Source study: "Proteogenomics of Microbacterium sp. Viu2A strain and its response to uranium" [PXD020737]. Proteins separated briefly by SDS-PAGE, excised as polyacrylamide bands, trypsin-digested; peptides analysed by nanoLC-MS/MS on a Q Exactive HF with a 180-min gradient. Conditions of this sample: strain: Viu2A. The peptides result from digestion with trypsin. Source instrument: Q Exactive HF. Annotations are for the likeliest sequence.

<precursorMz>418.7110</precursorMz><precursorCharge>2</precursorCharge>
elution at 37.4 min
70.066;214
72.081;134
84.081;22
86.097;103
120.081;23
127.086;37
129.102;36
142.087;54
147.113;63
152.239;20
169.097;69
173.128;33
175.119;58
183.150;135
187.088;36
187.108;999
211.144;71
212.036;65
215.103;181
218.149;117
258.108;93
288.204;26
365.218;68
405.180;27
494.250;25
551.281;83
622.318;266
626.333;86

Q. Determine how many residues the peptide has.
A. It contains 8 residues.

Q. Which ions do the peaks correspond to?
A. 147.11 is y1 +K, 218.15 is y2 +A, 365.22 is y3 +F, 551.28 is y5 +GE, 622.32 is y6 +A, 215.10 is b2 +DV, 129.10 is y1-18, 187.11 is a2, 258.11 is AGE internal, 72.08 is Imm-V, 84.08 is Imm-K-17, 120.08 is Imm-F

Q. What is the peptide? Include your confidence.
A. DVAGEFAK
Confidence in the match: very strong

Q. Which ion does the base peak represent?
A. m/z 187.108 is due to a2, that is, the first 2 residues (DV), charge 1+, minus CO.

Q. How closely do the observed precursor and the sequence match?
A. By calculation the m/z is 418.7111, which means an error of -0.2 ppm.

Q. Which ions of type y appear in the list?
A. y1, y2, y3, y5 and y6.

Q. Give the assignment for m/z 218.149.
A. m/z 218.149 is due to y2, that is, the last 2 residues (AK), charge 1+.